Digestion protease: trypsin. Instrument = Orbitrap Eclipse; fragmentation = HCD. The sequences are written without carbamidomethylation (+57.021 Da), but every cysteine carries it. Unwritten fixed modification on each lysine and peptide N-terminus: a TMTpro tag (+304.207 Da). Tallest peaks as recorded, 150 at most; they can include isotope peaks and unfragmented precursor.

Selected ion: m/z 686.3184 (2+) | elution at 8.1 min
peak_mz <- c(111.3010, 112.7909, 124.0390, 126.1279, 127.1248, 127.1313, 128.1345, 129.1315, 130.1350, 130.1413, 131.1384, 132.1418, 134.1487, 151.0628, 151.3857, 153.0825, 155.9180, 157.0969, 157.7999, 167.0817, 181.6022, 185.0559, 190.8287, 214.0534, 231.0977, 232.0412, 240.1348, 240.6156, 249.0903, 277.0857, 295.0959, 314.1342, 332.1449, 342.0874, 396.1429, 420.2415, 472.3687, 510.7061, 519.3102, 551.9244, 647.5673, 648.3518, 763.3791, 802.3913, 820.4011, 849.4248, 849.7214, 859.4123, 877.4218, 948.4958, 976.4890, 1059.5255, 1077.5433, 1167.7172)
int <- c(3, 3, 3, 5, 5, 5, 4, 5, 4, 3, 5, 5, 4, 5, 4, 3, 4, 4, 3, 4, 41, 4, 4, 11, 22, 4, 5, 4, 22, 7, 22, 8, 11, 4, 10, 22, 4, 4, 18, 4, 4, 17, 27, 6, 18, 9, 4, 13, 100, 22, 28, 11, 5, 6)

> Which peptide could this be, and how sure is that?
DVEDGGVTM(ox)E (firm, 99%)

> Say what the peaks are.
y2: 295.0959
y3: 396.1429
b1: 420.2415
b2: 519.3102
b3: 648.3518
b4: 763.3791
b5: 820.4011
b6: 877.4218
b7: 976.4890
b8: 1077.5433
y2-CH4SO: 231.0977
y2-H2O: 277.0857
y3-CH4SO: 332.1449
b5-H2O: 802.3913
b6-H2O: 859.4123
b8-H2O: 1059.5255
a6: 849.4248
a7: 948.4958
int. GV: 157.0969
int. TM(ox): 249.0903
reporter: 126.1279
reporter: 127.1248
reporter: 127.1313
reporter: 128.1345
reporter: 129.1315
reporter: 130.1350
reporter: 130.1413
reporter: 131.1384
reporter: 132.1418
reporter: 134.1487

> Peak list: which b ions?
b1, b2, b3, b4, b5, b6, b7 and b8.